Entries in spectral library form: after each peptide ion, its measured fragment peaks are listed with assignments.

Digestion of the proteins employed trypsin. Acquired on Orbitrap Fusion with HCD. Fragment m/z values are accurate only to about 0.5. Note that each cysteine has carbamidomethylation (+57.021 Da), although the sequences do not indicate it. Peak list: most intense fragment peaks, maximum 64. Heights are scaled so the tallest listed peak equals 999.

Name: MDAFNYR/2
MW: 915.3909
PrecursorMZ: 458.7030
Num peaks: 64
120.24 187
129.10 332
130.10 236
136.06 181 immonium Y
143.06 102
147.10 225
157.05 188
173.14 143
174.07 126
175.06 364 y1
197.08 108
199.08 235
201.09 355
202.14 103
215.04 165
217.10 99
219.05 228 a2
226.00 108
247.09 401 b2
258.05 107
260.11 115
262.29 170
276.10 133
280.11 145
300.17 123 b3-H2O or y4²⁺
318.07 128 b3
328.09 120
338.08 108 y2
345.26 193
375.13 224
389.19 116
390.23 104
399.19 104
402.68 102
423.13 127
427.21 136
428.26 222
433.55 239
434.39 114
441.04 114
446.54 103
449.46 111
452.23 329 y3
456.20 412
488.35 124
515.78 192
524.04 132
541.44 109
552.33 151
561.32 114
569.37 133
570.58 130
571.43 133
580.35 142
599.31 536 y4
600.37 197 y4 13C
601.29 106
670.40 999 y5
671.34 341 y5 13C
674.40 181
704.40 141
755.67 101
785.39 901 y6
786.46 552 y6 13C
Match probability: 99%

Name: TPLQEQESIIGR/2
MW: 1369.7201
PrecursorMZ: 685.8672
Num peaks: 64
126.13 354
128.98 85
159.09 135
171.15 300 a2
175.10 114 y1
183.04 144
186.08 90
199.05 298 b2
204.12 302
215.10 82 y2-NH3
232.12 368 y2
242.16 210
262.14 203
294.13 133 b3-H2O
312.20 268 b3
329.29 82
339.25 110
345.20 246 y3
355.27 137
359.17 100
359.98 87
376.40 83
429.06 108
430.33 100
431.27 111
440.23 261 b4
458.34 109 y4
468.25 99
475.38 105
501.23 215
521.24 124
530.40 152 y9²⁺
543.54 164
545.39 231 y5
569.37 166 b5
586.45 145
587.16 108
597.31 212
603.30 583
604.30 442
605.26 114
609.92 237
615.26 202
626.88 209
635.55 852 y11²⁺
650.27 201
668.53 156
674.48 198 y6
675.38 91 y6 13C
677.13 466 precursor-H2O²⁺
678.09 103
716.42 141
717.75 126
802.54 553 y7
803.46 169 y7 13C
913.48 144 b8 or y8-H2O
931.46 999 y8
932.43 176 y8 13C
964.42 84
1042.54 210 y9-NH3
1059.55 928 y9
1060.55 247 y9 13C
1172.65 572 y10
1173.69 258 y10 13C
Match probability: 99%

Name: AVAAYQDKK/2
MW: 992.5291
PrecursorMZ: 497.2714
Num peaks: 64
129.09 116 y1-H2O
130.10 24
135.99 55 immonium Y
143.11 887 a2
144.15 74
147.04 68 y1
155.03 29
171.06 432 b2
171.99 30
173.08 129
197.24 25
201.05 184
202.04 31
242.15 203 b3
243.16 27
244.11 46
272.01 52
275.23 198 y2
276.17 25
285.11 26
292.06 48
313.18 51 b4
341.26 69
372.20 42 y3-H2O
376.84 70
390.26 60 y3
391.21 28
407.20 60
412.40 381 y7²⁺
432.19 32
434.22 33
446.31 28
450.28 43
457.16 40
461.80 100 y8²⁺
462.63 33
465.55 30
480.20 46
500.25 34 y4-H2O
518.24 62 y4
521.28 56
528.32 29
535.53 29
549.23 57
592.33 102
593.18 52
657.37 27
681.33 255 y5
682.31 84 y5 13C
695.53 27
721.34 59
722.32 26
728.35 87
729.39 31
752.39 303 y6
753.36 135 y6 13C
754.15 28
792.39 89
793.41 38
805.45 26 y7-H2O
806.49 37 y7-NH3
823.48 999 y7
824.45 443 y7 13C
825.42 60
Match probability: 99%

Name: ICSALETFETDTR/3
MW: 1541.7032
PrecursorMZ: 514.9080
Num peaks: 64
120.24 235
129.12 136
130.03 102
133.03 103
157.01 119
159.07 124
169.09 168
173.09 273
175.05 158 y1
185.09 220
201.16 239
213.08 105
221.17 212
229.18 126
246.19 129
270.03 105
276.11 652 y2
277.12 154
301.06 108
319.18 142
366.73 109
383.36 113
384.29 115
385.37 107
389.27 104
391.23 162 y3
414.13 999 b4-H2O
414.92 218
432.17 385 b4
433.28 115 b4 13C
435.71 147
441.54 162
446.65 100
447.55 148
458.43 122
472.28 134
485.66 115
492.26 482 y4
493.17 158 y4 13C
497.29 161
506.51 262
517.27 144 a5 or b9-H2O²⁺
530.33 110
545.24 267 b5
546.21 108 b5 13C
561.23 166
595.29 234
603.25 194 y5-H2O
621.35 735 y5
622.38 234 y5 13C
646.30 99
658.39 130
659.42 181
665.60 123
674.41 136 b6
729.43 121
730.42 122
757.37 120 b7-H2O
768.35 344 y6
801.48 215
815.43 134
827.52 260
869.37 113 y7
870.55 131
Match probability: 99%

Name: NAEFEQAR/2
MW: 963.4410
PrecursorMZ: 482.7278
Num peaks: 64
129.10 113
136.08 247
141.06 153
147.07 100
154.02 87
155.04 95
158.04 699 a2
159.01 145
169.06 123 b2-NH3
172.06 125
173.08 126
175.11 240 y1
182.12 156
186.06 382 b2
187.09 93
200.12 115
201.07 115
227.12 85
235.16 123
246.16 118 y2
256.10 111
281.17 106
298.09 101 b3-NH3
315.12 193 b3
325.68 116 y5²⁺
345.11 75
346.14 86
358.14 83
360.13 102
363.13 78
374.24 240 y3
375.15 97
395.31 106
417.28 118
430.64 144
431.32 283
432.49 177
433.16 85
436.08 88
445.22 122
464.37 160
465.33 125
473.53 568 precursor-H2O²⁺
474.47 113
485.30 105
502.32 545
503.27 552 y4
504.25 118 y4 13C
601.36 283
602.42 81
638.34 149
650.32 999 y5
651.36 451 y5 13C
761.43 195
762.34 170
764.38 403
765.32 156
766.35 75
779.41 891 y6
780.34 485 y6 13C
850.35 145 y7
851.32 87 y7 13C
860.37 356
861.45 216
Match probability: 99%